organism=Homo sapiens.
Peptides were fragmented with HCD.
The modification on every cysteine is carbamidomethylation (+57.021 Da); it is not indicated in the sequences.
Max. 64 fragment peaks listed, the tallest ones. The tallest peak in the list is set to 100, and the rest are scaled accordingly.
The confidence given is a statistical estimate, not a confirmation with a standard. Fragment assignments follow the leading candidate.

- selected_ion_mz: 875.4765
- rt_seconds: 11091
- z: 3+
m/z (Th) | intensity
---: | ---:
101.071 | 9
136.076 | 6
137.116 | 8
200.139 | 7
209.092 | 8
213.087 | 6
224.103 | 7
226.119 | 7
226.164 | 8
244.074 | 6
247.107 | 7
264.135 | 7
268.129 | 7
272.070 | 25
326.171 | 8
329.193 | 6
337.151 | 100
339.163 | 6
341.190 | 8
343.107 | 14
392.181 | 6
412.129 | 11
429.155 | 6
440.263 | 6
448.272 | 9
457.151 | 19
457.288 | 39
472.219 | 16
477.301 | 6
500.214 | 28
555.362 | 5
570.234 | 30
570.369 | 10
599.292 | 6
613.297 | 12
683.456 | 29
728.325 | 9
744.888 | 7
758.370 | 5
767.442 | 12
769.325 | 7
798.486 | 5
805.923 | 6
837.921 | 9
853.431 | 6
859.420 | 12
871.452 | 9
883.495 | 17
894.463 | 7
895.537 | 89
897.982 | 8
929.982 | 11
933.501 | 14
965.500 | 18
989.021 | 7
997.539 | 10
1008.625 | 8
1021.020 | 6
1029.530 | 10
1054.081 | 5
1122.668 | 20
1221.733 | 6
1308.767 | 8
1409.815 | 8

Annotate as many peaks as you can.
{"457.288": "y4", "570.369": "y5", "683.456": "y6", "798.486": "y7", "895.537": "y8", "448.272": "y8++", "1008.625": "y9", "1122.668": "y10", "1221.733": "y11", "1308.767": "y12", "1409.815": "y13", "883.495": "y17++", "997.539": "y19++", "1054.081": "y20++", "859.420": "b7", "440.263": "y4-NH3", "209.092": "b2-H2O", "337.151": "b3-H2O", "500.214": "b4-H2O", "613.297": "b5-H2O", "728.325": "b6-H2O", "213.087": "int PD", "226.119": "int PQ", "326.171": "int DLP", "392.181": "int YLD", "101.071": "immonium Q", "136.076": "immonium Y"}

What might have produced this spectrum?
EPQYLDLPSTATSVNIPDLLPGRK
Match probability: 0.99
Other possibilities: none found

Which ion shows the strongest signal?
What appears at m/z 337.151 is b3-H2O, namely the first 3 residues (EPQ), charge 1+ after loss of water.